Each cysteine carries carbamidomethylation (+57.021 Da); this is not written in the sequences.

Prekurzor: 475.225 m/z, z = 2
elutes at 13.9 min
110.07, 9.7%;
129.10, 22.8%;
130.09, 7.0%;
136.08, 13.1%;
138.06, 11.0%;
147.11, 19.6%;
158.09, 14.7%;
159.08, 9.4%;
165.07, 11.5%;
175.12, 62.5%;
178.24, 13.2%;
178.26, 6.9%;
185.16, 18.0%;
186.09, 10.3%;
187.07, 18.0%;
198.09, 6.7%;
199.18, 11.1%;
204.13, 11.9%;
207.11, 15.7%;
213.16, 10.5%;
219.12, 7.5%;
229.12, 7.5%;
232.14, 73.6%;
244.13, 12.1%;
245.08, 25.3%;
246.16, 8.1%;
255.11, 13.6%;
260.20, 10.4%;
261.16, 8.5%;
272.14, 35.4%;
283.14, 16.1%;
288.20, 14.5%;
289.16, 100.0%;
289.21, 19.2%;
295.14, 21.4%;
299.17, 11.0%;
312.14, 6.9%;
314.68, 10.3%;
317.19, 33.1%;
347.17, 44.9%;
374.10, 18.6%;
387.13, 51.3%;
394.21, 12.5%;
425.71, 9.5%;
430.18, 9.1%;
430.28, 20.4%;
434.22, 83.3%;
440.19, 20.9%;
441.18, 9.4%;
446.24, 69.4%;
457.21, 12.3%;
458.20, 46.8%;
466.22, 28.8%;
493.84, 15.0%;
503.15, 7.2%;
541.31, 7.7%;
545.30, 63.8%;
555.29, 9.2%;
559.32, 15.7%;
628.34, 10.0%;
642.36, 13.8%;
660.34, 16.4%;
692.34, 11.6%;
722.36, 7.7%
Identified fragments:
175.12: y1 +R
232.14: y2 +G
347.17: y3 +N[+0.9840]
446.24: y4 +V
545.30: y5 +V
692.34: y6 +M[+15.9949]
187.07: b2 +EG
158.09: y1-17
628.34: y6-64
387.13: b4-18
159.08: a2
466.22: precursor-18(2+)
Candidate: EGAM[+15.9949]VVN[+0.9840]GR
Probability correct: 0.98
Next best: none
Modified residues: oxidation on M4 and deamidation on N7
Calculated monoisotopic mass: 948.4335 Da
Bonds covered: 7 of 8
Source protein: Glyceraldehyde-3-phosphate dehydrogenase (Moth_0262, Q2RLU2)
Location: 62-70
Precursor neutral mass: 948.435 Da

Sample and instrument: Species sampled: Moorella thermoacetica ATCC 39073. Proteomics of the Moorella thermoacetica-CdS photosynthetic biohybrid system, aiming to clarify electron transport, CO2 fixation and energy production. Conditions of this sample: strain: ATCC 39073. Proteolysis was carried out with trypsin. MS2 spectra: HCD, acquired on Orbitrap Fusion Lumos.